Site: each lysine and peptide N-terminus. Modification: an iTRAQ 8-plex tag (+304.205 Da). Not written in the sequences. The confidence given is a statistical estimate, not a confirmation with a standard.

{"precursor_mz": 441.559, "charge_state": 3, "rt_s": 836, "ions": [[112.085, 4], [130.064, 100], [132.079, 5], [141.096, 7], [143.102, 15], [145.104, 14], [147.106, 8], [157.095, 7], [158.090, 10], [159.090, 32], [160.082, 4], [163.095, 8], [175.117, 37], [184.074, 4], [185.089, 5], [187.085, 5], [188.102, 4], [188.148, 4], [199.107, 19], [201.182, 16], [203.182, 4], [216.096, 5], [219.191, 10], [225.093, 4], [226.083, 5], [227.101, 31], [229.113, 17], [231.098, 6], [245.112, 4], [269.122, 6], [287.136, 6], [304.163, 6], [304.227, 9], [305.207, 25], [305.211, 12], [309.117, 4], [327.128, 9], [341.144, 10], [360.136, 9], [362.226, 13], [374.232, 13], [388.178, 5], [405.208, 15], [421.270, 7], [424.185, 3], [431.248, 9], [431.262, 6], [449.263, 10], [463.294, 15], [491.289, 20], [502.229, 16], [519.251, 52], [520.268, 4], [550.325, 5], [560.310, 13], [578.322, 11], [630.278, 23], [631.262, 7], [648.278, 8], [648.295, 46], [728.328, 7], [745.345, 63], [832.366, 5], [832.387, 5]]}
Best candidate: WSPENTER
Certainty: near certain
Competing matches: n/a
Modified residues: only the fixed ones | Molecular formula: C50[13C]7H87N16[15N]O19 | Calculated mass: 1321.6569 Da | Bond coverage: 7 of 7 | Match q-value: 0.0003 | Organism: Thermococcus eurythermalis | Neutral mass: 1321.655 Da | Order taken from the database: none
Interpreted peaks: 745.345 y_6+; 519.251 y_4+; 648.295 y_5+; 175.117 y_1+; 159.090 imm. W; 227.101 int. PE; 630.278 y_5-H2O+; 491.289 b_1+; 199.107 int. PE-CO; 502.229 y_4-NH3+; 463.294 a_1+; 405.208 y_3+; 560.310 b_2-H2O+; 305.211 whole tag; 578.322 b_2+; 341.144 int. PEN; 158.090 y_1-NH3+; 728.328 y_6-NH3+; 631.262 y_5-NH3+; 231.098 int. TE; 304.163 y_2+; 287.136 y_2-NH3+; 550.325 a_2+; 388.178 y_3-NH3+; 216.096 int. NT; 832.387 y_7+; 188.102 int. NT-CO

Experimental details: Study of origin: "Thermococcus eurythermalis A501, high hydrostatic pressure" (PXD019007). Taxon: Thermococcus eurythermalis. Experimental condition: strain: A501; material: cells; medium: Thermococcales rich medium; genome: CP008887-CP008888. Proteins were cut into peptides with trypsin. Note that the instrument was TripleTOF 5600.